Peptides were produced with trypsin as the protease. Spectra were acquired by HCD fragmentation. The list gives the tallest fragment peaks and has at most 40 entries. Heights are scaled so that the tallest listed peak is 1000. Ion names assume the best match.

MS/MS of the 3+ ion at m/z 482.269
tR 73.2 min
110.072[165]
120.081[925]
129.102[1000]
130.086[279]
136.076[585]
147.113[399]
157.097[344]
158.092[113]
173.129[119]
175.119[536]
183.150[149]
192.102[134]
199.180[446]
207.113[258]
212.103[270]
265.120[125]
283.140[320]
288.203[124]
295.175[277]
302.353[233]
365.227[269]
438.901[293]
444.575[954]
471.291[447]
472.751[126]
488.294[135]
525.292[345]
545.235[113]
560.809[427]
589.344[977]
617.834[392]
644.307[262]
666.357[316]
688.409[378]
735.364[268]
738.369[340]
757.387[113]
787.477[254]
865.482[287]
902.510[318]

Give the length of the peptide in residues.
Length: 13 residues.

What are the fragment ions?
ion	m/z
immonium F	120.081
y_1-NH3	158.092
y_1	175.119
a_2	183.150
int. PN	212.103
int. PNA	283.140
y_5++	295.175
y_12+++	444.575
y_4	488.294
y_9++	525.292
int. PNAFD	545.235
y_10++	560.809
y_5	589.344
y_11++	617.834
int. PNAFDV	644.307
y_12++	666.357
y_6	688.409
b_7	757.387
y_7	787.477
y_8	902.510

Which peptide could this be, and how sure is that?
IPNAFDVVTNAKR
Match confidence: confident, 99%